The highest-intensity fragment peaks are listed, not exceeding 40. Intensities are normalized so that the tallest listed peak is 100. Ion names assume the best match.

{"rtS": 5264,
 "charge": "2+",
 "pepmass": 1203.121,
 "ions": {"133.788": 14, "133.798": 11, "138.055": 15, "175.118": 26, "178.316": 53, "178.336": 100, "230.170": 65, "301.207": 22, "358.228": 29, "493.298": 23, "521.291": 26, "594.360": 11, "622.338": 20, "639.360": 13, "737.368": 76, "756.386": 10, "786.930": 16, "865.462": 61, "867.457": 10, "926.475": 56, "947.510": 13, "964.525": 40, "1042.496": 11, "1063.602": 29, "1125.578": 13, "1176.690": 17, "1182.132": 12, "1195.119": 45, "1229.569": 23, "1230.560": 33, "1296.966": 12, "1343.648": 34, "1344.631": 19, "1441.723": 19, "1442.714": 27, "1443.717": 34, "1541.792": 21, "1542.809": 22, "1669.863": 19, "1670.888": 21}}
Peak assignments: y1 = 175.12 | y8 = 926.48 | y11 = 1229.57 | y13 = 1441.72 | b6 = 865.46 | b7 = 964.53 | b8 = 1063.60 | b9 = 1176.69 | b7-NH3 = 947.51 | whole tag = 230.17
Proposed peptide: AGYTDK(+229.16)VVIGMDVAASEFFR 90%
Monoisotopic mass: 2404.2300 Da
Intensity explained: 31%
Protein match: Alpha-enolase (ENO1, P06733)
Organism: Homo sapiens
Neutral mass: 2404.227 Da

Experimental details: Sample organism: Homo sapiens. The sample: material: cultured cells. Digestion protease: trypsin. Mass spectrometer Orbitrap Fusion Lumos, fragmentation HCD.